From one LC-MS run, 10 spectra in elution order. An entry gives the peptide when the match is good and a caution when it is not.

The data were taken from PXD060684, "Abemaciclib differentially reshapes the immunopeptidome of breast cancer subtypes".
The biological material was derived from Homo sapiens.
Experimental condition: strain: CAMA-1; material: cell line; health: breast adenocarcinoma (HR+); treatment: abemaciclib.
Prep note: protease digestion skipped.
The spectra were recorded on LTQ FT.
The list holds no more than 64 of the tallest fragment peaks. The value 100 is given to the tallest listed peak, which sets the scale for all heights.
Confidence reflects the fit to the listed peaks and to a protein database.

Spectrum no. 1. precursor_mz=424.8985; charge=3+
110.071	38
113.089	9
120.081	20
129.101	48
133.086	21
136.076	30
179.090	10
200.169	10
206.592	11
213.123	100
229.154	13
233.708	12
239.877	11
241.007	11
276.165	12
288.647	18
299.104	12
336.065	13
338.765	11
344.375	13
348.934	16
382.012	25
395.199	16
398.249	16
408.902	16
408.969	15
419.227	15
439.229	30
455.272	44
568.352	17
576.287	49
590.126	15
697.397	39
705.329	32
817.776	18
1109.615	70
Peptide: RQLGLEHTRY 0.99
PTMs: none
Observed mass: 1271.674 Da
Labelled peaks: 439.229: y3+; 576.287: y4+; 288.647: y4++; 705.329: y5+; 398.249: b3+; 455.272: b4+; 568.352: b5+; 697.397: b6+; 276.165: b5-NH3++; 110.071: imm H; 136.076: imm Y

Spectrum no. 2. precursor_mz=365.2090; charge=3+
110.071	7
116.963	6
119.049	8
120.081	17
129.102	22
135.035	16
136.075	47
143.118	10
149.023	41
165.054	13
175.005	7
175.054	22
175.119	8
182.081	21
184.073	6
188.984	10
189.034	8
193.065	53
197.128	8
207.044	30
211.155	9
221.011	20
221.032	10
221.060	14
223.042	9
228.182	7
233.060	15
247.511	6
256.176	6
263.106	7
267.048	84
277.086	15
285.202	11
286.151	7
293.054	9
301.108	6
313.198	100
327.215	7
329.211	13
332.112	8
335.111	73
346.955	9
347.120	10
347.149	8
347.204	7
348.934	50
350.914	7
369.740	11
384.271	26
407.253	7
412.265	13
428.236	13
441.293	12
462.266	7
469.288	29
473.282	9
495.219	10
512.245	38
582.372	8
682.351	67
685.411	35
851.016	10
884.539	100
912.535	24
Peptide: RVGVGIRSSY 0.99
PTMs: none
Observed mass: 1092.605 Da
Labelled peaks: 182.081: y1+; 512.245: y4+; 682.351: y6+; 256.176: b2+; 313.198: b3+; 412.265: b4+; 469.288: b5+; 582.372: b6+; 369.740: b7++; 912.535: b9+; 495.219: y4-NH3+; 120.081: b2-NH3++; 228.182: a2+; 285.202: a3+; 384.271: a4+; 441.293: a5+; 884.539: a9+; 327.215: int GIR; 136.075: imm Y

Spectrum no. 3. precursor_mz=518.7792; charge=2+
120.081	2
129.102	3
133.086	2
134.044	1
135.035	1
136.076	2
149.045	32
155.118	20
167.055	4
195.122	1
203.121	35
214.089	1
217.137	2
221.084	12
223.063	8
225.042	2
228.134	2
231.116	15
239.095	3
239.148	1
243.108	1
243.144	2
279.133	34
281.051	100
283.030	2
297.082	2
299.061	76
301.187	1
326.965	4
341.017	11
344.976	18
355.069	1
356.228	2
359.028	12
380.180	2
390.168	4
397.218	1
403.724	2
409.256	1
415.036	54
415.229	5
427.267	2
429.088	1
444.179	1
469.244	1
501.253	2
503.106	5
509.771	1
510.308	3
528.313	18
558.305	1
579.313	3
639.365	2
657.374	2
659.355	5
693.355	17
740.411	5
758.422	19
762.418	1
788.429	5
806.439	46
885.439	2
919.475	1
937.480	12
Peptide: VMINKATPY 0.99
PTMs: none
Observed mass: 1035.544 Da
Labelled peaks: 279.133: y2+; 380.180: y3+; 579.313: y5+; 693.355: y6+; 806.439: y7+; 403.724: y7++; 937.480: y8+; 469.244: y8++; 231.116: b2+; 657.374: b6+; 758.422: b7+; 788.429: y7-H2O+; 919.475: y8-H2O+; 639.365: b6-H2O+; 740.411: b7-H2O+; 203.121: a2+; 509.771: prec-H2O++; 301.187: int KAT; 356.228: int INK; 415.229: int NKAT; 427.267: int INKA; 136.076: imm Y

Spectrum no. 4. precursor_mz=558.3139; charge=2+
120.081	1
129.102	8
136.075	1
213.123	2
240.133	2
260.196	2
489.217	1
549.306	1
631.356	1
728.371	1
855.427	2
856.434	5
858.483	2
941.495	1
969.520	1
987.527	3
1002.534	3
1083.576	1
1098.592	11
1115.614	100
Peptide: KENLGWQKL 0.90
PTMs: none
Observed mass: 1114.613 Da
Labelled peaks: 260.196: y2+; 631.356: y5+; 858.483: y7+; 987.527: y8+; 728.371: b6+; 856.434: b7+; 969.520: y8-H2O+; 240.133: b2-H2O+; 549.306: prec-H2O++; 1115.614: prec+

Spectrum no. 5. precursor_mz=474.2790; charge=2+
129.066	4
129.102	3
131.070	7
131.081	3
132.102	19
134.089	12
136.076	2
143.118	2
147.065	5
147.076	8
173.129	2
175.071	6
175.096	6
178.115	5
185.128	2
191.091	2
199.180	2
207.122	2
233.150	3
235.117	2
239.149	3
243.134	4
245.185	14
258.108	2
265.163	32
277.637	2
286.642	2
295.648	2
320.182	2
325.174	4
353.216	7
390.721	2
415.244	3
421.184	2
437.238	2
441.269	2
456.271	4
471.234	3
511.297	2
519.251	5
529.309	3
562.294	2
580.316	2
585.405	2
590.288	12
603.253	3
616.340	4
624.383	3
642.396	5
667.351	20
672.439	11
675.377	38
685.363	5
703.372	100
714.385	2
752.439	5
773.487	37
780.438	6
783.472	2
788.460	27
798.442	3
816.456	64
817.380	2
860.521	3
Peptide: SSTSRALIL 0.99
PTMs: none
Observed mass: 946.543 Da
Labelled peaks: 132.102: y1+; 245.185: y2+; 585.405: y5+; 672.439: y6+; 773.487: y7+; 860.521: y8+; 175.071: b2+; 519.251: b5+; 590.288: b6+; 295.648: b6++; 703.372: b7+; 816.456: b8+; 258.108: b3-H2O+; 286.642: b6-H2O++; 685.363: b7-H2O+; 798.442: b8-H2O+; 147.076: a2+; 562.294: a6+; 675.377: a7+; 788.460: a8+; 185.128: int AL

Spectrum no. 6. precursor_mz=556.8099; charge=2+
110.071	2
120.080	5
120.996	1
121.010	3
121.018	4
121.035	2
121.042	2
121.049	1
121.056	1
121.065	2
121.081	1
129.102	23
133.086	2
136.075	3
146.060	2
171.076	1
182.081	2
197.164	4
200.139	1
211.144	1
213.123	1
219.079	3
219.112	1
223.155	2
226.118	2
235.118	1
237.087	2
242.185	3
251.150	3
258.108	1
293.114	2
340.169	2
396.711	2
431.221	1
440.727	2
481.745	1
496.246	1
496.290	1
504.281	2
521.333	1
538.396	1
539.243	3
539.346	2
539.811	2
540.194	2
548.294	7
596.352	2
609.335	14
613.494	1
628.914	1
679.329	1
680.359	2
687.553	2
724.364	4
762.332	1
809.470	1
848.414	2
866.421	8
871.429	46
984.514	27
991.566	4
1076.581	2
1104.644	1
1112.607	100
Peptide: KIFDLRGTY 0.99
PTMs: none
Observed mass: 1111.605 Da
Labelled peaks: 182.081: y1+; 496.246: y4+; 609.335: y5+; 724.364: y6+; 871.429: y7+; 984.514: y8+; 242.185: b2+; 504.281: b4+; 548.294: prec-NH3++; 1112.607: prec+; 120.080: imm F; 136.075: imm Y

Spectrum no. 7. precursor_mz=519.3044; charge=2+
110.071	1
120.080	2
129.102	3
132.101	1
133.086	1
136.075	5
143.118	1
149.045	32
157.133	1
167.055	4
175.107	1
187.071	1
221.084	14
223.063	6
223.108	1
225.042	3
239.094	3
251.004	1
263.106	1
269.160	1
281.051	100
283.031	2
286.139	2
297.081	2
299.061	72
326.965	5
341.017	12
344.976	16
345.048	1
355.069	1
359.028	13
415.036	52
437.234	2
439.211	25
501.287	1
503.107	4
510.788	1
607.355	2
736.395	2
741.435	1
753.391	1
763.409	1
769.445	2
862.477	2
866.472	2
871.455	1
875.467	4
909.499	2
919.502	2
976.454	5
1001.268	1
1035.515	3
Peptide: KEVDALLHL 0.35 / LDGEKILHI 0.10
Observed mass: 1036.594 Da
Labelled peaks for the first candidate: 132.101: y1+; 269.160: y2+; 909.499: y8+; 769.445: b7+; 510.788: prec-NH3++; 110.071: imm H

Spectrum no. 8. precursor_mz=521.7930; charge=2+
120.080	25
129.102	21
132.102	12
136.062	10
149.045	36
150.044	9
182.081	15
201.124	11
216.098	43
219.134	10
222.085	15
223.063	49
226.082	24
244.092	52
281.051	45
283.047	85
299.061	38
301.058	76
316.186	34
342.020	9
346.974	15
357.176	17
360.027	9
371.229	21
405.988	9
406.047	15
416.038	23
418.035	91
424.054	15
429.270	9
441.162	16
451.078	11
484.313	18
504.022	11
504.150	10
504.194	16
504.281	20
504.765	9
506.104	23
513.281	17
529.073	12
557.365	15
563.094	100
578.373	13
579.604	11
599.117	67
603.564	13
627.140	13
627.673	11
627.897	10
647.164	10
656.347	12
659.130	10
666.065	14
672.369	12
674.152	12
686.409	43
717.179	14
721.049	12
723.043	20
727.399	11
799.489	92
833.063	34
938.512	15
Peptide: NELEKLPSL 0.99
PTMs: none
Observed mass: 1041.571 Da
Labelled peaks: 132.102: y1+; 219.134: y2+; 316.186: y3+; 429.270: y4+; 557.365: y5+; 686.409: y6+; 799.489: y7+; 244.092: b2+; 357.176: b3+; 727.399: b6+; 201.124: y2-H2O+; 226.082: b2-H2O+; 216.098: a2+; 513.281: prec-NH3++; 371.229: int LEK; 484.313: int LEKL

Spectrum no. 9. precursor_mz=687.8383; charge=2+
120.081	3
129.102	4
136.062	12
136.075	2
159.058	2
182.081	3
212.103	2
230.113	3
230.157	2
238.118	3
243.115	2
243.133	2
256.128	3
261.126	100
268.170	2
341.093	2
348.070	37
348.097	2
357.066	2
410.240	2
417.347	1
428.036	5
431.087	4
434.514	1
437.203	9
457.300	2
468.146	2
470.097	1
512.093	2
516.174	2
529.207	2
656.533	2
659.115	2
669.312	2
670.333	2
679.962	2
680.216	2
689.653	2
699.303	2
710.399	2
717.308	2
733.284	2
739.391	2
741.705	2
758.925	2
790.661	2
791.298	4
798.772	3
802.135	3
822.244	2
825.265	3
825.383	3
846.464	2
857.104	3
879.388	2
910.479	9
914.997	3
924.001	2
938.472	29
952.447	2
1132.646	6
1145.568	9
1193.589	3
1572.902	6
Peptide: TQYERFIPSAY 0.90
PTMs: none
Observed mass: 1373.662 Da
Labelled peaks: 182.081: y1+; 437.203: y4+; 1145.568: y9+; 230.113: b2+; 825.383: b6+; 938.472: b7+; 1193.589: b10+; 212.103: b2-H2O+; 910.479: a7+; 120.081: imm F; 136.075: imm Y

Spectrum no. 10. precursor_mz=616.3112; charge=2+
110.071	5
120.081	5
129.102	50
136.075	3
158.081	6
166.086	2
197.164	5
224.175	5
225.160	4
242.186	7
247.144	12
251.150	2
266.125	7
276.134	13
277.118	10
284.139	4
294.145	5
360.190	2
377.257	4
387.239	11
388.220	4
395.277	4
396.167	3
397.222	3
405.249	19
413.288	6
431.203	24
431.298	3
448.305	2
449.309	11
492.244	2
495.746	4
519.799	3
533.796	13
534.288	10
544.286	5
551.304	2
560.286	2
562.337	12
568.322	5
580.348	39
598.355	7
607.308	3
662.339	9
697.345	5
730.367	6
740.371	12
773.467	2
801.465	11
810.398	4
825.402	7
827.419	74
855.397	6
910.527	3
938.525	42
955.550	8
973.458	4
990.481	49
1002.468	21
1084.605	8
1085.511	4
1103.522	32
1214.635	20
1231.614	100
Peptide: KTFDGDVFRF 0.90
PTMs: none
Observed mass: 1230.608 Da
Labelled peaks: 166.086: y1+; 568.322: y4+; 740.371: y6+; 855.397: y7+; 1002.468: y8+; 1103.522: y9+; 492.244: b4+; 1085.511: y9-H2O+; 360.190: b3-NH3+; 607.308: prec-H2O++; 1231.614: prec+; 120.081: imm F
Likely interfering peptide: KLYPWIHQF, 2+, precursor 616.33. Ions: 242.186: b2+; 294.145: y2+; 405.249: b3+; 431.203: y3+; 544.286: y4+; 730.367: y5+; 801.465: b6+; 827.419: y6+; 938.525: b7+; 990.481: y7+